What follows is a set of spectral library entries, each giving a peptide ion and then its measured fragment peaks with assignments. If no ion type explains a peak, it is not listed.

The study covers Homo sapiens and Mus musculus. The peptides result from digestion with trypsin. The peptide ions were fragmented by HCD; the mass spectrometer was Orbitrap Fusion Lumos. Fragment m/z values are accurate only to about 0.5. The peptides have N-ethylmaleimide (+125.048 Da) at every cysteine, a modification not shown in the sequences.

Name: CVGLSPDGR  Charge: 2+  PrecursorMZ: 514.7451
175.12 29 y1
201.17 77 a1
222.85 14 y4^2
232.14 53 y2
300.17 36 a2
328.05 26 b2
385.12 36 b3
444.28 71 y4
445.26 18 y4+i
498.21 14 b4
531.24 89 y5
532.30 30 y5+i
644.30 20 y6
701.43 100 y7
702.33 49 y7+i
Confidence: 99%